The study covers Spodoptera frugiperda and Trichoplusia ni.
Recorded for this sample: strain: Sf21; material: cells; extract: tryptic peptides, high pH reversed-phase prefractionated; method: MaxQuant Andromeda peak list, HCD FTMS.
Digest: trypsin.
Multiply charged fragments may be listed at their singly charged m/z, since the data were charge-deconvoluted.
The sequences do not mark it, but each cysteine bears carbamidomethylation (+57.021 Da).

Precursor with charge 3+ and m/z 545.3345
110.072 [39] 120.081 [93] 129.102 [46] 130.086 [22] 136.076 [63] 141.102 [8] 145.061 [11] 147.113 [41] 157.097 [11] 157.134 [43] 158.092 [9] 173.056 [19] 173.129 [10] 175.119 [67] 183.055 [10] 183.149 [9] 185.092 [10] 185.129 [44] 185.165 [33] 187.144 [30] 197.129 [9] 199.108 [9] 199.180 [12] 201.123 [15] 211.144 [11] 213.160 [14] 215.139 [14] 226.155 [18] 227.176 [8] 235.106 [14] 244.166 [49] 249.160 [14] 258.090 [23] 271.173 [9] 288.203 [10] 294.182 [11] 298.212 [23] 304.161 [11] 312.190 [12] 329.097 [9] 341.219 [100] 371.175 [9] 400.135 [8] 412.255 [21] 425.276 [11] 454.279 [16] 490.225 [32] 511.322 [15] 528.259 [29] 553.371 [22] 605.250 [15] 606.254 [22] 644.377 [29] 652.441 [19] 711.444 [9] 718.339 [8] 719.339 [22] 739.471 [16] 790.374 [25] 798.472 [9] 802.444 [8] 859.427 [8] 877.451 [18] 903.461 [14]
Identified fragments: 129.102: y1-H2O | 130.086: y1-NH3 | 147.113: y1 | 226.155: b2 | 244.166: y2 | 294.182: internal-PTL-H2O | 312.190: internal-PTL | 341.219: y3 | 412.255: y4 | 425.276: internal-PTLL | 511.322: y5 | 553.371: b5 | 652.441: b6 | 711.444: y7 | 739.471: b7 | 798.472: y8
Proposed peptide: KPTLLVSPSTVVAPPK
Conf.: 99%
PTMs: none
Elemental formula: C76H132N18O21
Cleavages seen: 11 of 15
Precursor neutral mass: 1632.982 Da
Order not fixed by the main ion series: K1-P2, T3-L5, T10-V11